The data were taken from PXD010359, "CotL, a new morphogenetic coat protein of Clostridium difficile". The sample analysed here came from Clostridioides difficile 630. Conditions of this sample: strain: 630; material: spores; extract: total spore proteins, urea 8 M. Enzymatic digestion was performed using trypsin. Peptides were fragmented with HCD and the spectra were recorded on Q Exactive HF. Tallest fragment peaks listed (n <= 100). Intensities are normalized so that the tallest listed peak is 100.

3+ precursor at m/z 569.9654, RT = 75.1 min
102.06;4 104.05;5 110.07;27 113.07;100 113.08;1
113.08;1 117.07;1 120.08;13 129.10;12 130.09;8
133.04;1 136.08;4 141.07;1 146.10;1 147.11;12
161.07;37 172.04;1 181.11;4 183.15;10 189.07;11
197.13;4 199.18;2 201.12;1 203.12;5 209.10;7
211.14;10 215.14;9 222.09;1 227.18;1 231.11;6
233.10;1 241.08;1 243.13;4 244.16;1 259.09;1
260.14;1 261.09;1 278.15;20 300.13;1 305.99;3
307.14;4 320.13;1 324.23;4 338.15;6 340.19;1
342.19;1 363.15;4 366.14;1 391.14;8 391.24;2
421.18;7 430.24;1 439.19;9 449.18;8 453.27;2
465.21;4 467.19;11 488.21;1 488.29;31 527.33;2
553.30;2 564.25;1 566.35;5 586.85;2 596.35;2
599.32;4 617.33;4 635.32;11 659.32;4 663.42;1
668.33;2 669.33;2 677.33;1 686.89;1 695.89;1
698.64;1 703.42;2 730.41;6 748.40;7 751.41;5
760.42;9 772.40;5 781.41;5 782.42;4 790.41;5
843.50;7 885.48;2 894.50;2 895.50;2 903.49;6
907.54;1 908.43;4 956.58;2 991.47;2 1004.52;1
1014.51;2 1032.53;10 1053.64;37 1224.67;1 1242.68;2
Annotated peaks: 147.11 = y1, 278.15 = y2, 391.24 = y3, 488.29 = y4, 617.33 = y5, 730.41 = y6, 843.50 = y7, 956.58 = y8, 1053.64 = y9, 527.33 = y9++, 695.89 = y12++, 760.42 = y13++, 189.07 = b2, 129.10 = y1-H2O, 130.09 = y1-NH3, 260.14 = y2-H2O, 599.32 = y5-H2O, 586.85 = y10-H2O++, 686.89 = y12-H2O++, 751.41 = y13-H2O++, 772.40 = b14-H2O++, 161.07 = a2, 320.13 = internal EAH-H2O, 324.23 = internal PIL, 338.15 = internal EAH, 340.19 = internal LEP, 342.19 = internal PIM, 453.27 = internal LLEP, 467.19 = internal EEAH, 566.35 = internal PILLE, 102.06 = imm(E), 104.05 = imm(M), 110.07 = imm(H)
What it could be:
#1 GMEEAHPILLEPIMK | firm
Modifications: none
Calculated mass: 1706.8735 Da
Backbone bonds with an ion: 11 of 14
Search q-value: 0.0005
Protein's organism: Clostridioides difficile
Precursor neutral mass: 1706.874 Da